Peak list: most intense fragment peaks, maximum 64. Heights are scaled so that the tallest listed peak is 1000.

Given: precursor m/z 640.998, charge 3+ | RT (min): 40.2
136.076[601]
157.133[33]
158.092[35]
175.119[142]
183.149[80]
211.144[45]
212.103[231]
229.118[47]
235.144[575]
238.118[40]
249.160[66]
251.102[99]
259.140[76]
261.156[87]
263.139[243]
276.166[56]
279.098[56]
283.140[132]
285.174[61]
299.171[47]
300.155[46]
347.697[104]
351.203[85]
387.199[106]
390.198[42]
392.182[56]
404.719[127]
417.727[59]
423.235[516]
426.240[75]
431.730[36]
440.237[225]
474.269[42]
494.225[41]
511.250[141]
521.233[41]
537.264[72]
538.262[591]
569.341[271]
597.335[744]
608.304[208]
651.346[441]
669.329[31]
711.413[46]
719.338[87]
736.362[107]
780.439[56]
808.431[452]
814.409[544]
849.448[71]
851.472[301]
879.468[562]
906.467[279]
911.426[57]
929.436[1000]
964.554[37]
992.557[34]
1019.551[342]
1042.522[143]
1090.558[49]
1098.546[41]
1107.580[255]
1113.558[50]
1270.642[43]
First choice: TERPIPNALDYIDFTR
Assignment confidence: very strong
Modified residues: none
Formula: C86H133N23O27
Calculated monoisotopic mass: 1919.9741 Da
Intensity explained: 76%
Bonds covered: 12 of 15
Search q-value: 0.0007
Observed mass: 1919.972 Da
Ion assignments:
* 136.076 = immonium Y
* 158.092 = y1-NH3
* 175.119 = y1
* 183.149 = int PI-CO
* 211.144 = int PI
* 212.103 = int PN
* 229.118 = int LD
* 251.102 = int DY-CO
* 259.140 = y2-NH3
* 276.166 = y2
* 279.098 = int DY
* 283.140 = int PNA
* 299.171 = b5^2
* 300.155 = int ALD
* 347.697 = b6^2
* 387.199 = b3
* 392.182 = int LDY
* 404.719 = b7^2
* 423.235 = y3
* 440.237 = b8^2
* 511.250 = int PNALD
* 521.233 = y4-NH3
* 538.262 = y4
* 569.341 = a5
* 597.335 = b5
* 651.346 = y5
* 780.439 = a7
* 808.431 = b7
* 814.409 = y6
* 851.472 = a8
* 879.468 = b8
* 911.426 = y7-H2O
* 929.436 = y7
* 964.554 = a9
* 992.557 = b9
* 1042.522 = y8
* 1090.558 = b10-NH3
* 1107.580 = b10
* 1113.558 = y9
* 1270.642 = b11

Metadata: Protease used: trypsin. Instrument: Orbitrap Fusion.